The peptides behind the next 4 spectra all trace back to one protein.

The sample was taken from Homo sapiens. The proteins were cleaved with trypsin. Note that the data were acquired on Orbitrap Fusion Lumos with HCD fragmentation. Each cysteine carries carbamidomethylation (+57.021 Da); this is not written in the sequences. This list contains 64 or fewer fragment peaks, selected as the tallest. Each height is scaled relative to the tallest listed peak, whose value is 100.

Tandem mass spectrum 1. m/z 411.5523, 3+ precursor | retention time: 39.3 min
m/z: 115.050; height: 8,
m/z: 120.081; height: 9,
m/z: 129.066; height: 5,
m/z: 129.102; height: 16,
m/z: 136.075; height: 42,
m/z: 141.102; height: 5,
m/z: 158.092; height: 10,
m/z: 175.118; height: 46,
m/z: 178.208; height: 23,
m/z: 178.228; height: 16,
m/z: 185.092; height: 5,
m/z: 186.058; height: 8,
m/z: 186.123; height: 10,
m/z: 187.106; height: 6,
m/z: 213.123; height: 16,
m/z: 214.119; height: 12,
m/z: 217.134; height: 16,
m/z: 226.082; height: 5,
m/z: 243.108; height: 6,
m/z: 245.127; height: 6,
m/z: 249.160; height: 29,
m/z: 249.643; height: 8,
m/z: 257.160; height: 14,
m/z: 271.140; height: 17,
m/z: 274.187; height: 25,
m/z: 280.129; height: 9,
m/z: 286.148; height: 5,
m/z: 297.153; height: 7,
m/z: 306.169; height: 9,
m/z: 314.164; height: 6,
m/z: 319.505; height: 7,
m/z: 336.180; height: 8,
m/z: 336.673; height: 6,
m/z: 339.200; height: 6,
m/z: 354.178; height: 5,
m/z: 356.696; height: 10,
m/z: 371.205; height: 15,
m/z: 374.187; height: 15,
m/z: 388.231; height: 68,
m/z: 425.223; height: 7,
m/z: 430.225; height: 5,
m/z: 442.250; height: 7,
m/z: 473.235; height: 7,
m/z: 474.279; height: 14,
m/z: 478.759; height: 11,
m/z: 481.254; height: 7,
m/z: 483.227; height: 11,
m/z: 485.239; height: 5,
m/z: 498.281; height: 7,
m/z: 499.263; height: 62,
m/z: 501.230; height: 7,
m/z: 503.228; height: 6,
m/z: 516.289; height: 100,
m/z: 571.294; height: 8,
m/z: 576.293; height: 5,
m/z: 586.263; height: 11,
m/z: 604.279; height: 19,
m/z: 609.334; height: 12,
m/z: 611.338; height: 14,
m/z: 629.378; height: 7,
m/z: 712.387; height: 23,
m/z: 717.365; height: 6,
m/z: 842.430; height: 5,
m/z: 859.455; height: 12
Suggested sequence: MK(gg)ETLQNVR
ID confidence: 99%
Fragment matches: y1-NH3 at 158.09 | y1 at 175.12 | int. NV-CO at 186.12 | int. NV at 214.12 | b3-H2O^2 at 243.11 | y2-NH3 at 257.16 | y2 at 274.19 | y3-NH3 at 371.21 | b2 at 374.19 | y3 at 388.23 | int. K(gg)ET at 473.24 | y4-H2O at 498.28 | y4-NH3 at 499.26 | b3 at 503.23 | y4 at 516.29 | b4-H2O at 586.26 | b4 at 604.28 | y5 at 629.38 | b5 at 717.37 | y7-NH3 at 842.43 | y7 at 859.46

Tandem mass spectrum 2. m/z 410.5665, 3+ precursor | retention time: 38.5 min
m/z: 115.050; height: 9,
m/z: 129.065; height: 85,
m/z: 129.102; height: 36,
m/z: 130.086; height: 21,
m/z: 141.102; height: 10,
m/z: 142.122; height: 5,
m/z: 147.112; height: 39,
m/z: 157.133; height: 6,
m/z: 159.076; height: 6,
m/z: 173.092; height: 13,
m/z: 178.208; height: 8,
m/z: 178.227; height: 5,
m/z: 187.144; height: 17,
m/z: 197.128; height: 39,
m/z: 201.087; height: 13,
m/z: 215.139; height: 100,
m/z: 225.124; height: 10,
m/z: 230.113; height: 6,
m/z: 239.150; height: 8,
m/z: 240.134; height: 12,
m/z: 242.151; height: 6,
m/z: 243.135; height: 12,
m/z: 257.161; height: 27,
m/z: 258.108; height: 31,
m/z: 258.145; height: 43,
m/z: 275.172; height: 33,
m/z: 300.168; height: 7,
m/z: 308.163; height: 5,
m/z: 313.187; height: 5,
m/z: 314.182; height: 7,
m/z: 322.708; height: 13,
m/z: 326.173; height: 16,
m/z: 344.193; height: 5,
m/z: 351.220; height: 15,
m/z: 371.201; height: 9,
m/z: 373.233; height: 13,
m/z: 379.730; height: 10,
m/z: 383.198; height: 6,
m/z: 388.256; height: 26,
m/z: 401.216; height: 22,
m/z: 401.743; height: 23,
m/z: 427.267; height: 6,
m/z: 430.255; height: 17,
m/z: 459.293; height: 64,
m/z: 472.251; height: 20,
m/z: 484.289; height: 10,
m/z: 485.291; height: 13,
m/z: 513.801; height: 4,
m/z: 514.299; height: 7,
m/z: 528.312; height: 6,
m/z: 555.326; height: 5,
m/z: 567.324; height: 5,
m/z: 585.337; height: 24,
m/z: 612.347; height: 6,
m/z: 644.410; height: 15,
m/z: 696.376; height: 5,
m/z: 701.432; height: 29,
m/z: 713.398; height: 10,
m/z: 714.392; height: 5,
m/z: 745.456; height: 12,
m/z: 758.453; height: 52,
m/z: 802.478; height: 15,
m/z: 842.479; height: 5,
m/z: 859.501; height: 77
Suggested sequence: GAEITGK(gg)AIQK
ID confidence: 99%
Fragment matches: b2 at 129.07 | y1-H2O at 129.10 | y1-NH3 at 130.09 | y1 at 147.11 | int. TG at 159.08 | int. AE-CO at 173.09 | int. IT-CO at 187.14 | int. IT-H2O at 197.13 | int. AE at 201.09 | int. IT at 215.14 | int. EI-H2O at 225.12 | a3 at 230.11 | int. IQ at 242.15 | int. EI at 243.14 | y2-H2O at 257.16 | b3 at 258.11 | y2-NH3 at 258.15 | y2 at 275.17 | int. GK(gg) at 300.17 | int. AIQ at 313.19 | int. K(gg)A at 314.18 | y5^2 at 351.22 | int. GK(gg)A at 371.20 | y6^2 at 379.73 | y3 at 388.26 | int. TGK(gg) at 401.22 | int. K(gg)AI at 427.27 | y7^2 at 430.26 | y4 at 459.29 | int. TGK(gg)A at 472.25 | int. GK(gg)AI at 484.29 | int. ITGK(gg) at 514.30 | int. K(gg)AIQ at 555.33 | y5 at 701.43 | y6 at 758.45 | y7-NH3 at 842.48 | y7 at 859.50

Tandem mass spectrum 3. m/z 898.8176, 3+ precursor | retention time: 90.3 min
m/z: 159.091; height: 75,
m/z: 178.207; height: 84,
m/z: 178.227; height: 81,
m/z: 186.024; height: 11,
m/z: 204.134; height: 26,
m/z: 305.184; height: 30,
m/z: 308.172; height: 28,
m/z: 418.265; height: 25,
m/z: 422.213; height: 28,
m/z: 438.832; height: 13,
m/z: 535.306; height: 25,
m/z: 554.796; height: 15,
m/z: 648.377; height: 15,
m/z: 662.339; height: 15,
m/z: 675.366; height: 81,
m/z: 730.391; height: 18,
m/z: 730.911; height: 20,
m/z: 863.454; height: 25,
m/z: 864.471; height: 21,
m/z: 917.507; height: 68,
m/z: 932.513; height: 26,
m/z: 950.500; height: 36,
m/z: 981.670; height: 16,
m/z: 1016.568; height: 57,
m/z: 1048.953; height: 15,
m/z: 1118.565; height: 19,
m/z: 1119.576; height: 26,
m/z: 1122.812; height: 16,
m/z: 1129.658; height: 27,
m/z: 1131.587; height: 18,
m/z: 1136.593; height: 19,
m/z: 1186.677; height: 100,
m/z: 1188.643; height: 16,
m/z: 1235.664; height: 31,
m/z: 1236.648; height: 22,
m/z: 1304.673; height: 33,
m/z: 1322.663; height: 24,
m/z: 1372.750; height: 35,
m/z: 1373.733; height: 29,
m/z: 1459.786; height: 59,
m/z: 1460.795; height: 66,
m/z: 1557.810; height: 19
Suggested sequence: VAHNILSGASWVSWGLVK(gg)GAEITGK
ID confidence: 99%
Fragment matches: imm W at 159.09 | y2 at 204.13 | y3 at 305.18 | b3 at 308.17 | y4 at 418.27 | b4 at 422.21 | b5 at 535.31 | b6 at 648.38 | y7 at 675.37 | y13^2 at 730.39 | y15-NH3^2 at 864.47 | y8 at 917.51 | b10-H2O at 932.51 | b10 at 950.50 | y9 at 1016.57 | b11-H2O at 1118.57 | b11-NH3 at 1119.58 | y10 at 1129.66 | b11 at 1136.59 | y11 at 1186.68 | b12 at 1235.66 | b13-H2O at 1304.67 | b13 at 1322.66 | y12 at 1372.75 | y13 at 1459.79 | y13 13C at 1460.80

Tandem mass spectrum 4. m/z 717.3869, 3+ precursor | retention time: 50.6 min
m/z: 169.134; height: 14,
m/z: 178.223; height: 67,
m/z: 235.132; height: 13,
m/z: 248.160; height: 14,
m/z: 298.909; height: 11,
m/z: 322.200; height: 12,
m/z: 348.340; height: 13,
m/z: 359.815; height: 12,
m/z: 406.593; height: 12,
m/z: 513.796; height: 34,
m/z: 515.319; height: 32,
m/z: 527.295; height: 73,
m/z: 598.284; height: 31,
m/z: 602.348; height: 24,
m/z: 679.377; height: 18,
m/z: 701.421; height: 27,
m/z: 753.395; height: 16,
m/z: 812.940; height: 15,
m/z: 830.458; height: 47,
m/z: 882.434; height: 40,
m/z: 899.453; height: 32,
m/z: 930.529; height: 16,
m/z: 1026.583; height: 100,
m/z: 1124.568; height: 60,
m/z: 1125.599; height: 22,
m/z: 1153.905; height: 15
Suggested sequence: ERIQPEEK(gg)PVEVSPAVTK
ID confidence: 99%
Fragment matches: y2 at 248.16 | y10^2 at 513.80 | y5 at 515.32 | b4 at 527.30 | int. PEEK(gg) at 598.28 | y6 at 602.35 | y7 at 701.42 | b6 at 753.40 | y8 at 830.46 | b7 at 882.43 | y10 at 1026.58 | b8 at 1124.57

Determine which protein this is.
Spartin (SPART, Q8N0X7).

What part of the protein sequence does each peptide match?
MKETLQNVR (81-89), VAHNILSGASWVSWGLVKGAEITGK (423-447), GAEITGKAIQK (441-451), ERIQPEEKPVEVSPAVTK (458-475).

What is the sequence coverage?
The protein has 666 residues and they cover 56 of them (8%).